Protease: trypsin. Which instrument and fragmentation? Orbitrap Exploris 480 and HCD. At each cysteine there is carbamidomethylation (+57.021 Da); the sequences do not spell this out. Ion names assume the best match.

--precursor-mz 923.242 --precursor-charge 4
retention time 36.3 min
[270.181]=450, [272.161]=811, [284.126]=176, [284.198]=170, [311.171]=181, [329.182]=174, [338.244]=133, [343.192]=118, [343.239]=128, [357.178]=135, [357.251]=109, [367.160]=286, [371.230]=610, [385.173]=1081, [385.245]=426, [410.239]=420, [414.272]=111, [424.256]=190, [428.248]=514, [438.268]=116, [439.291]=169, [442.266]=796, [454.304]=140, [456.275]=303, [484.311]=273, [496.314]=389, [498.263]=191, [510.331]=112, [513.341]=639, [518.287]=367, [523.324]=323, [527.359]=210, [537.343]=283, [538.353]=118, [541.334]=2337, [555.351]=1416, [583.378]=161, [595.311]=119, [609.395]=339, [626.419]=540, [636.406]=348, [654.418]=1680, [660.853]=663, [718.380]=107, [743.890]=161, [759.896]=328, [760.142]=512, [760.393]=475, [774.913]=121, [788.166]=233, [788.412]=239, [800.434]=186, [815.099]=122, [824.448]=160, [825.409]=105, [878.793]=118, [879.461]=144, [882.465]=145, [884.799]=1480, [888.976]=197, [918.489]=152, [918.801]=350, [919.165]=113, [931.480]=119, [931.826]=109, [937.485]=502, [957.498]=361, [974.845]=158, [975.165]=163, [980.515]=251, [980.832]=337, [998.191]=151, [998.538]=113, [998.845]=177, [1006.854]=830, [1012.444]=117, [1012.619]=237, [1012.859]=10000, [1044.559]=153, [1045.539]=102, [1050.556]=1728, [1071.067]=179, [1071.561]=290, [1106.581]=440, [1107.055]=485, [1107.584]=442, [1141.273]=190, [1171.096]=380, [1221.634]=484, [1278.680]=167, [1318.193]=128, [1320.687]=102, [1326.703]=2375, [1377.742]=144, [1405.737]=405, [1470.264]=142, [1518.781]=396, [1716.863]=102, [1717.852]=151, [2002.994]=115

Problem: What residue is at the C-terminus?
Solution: That is arginine (R).

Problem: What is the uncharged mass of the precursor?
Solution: 3688.939 Da, found by subtracting 1.00728 from the m/z and multiplying the difference by 4.

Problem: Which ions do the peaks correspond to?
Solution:
y4	498.26
y9	879.46
y10++ +R	518.29
y13 +AVD	1320.69
y13++	660.85
y14++ +D	718.38
y15++ +L	774.91
y16++ +V	824.45
y17++ +E	888.98
y18++ +H	957.50
y20++ +QV	1071.07
y21++ +A	1106.58
y22++ +E	1171.10
y23++ +T	1221.63
y25++ +PL	1326.70
y25+++	884.80
y26+++ +T	918.49
y27++ +G	1405.74
y27+++	937.49
y28++ +E	1470.26
y28+++	980.52
y29++ +P	1518.78
y29+++	1012.86
y30+++ +L	1050.56
b3 +AVV	270.18
b4 +T	371.23
b5 +G	428.25
b6 +L	541.33
b7 +L	654.42
b21++	1071.56
y25-NH3++	1318.19
b5-H2O	410.24
b6-H2O	523.32
b7-H2O	636.41
a6	513.34
int. TGL	272.16
int. PEG	284.13
int. GLL	284.20
int. APAA	311.17
int. PEGT	385.17
int. TGLL	385.25
int. PEGTPL	595.31

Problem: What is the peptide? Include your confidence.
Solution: AVVTGLLPEGTPLTEAQVHEVLDAVDRAPAAAPPER
Confidence: almost certain, 99%
Next best: none

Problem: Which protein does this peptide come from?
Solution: Peptidase, M16 (Pitrilysin) family (MXAN_1141, Q1DD72), residues 469 to 504.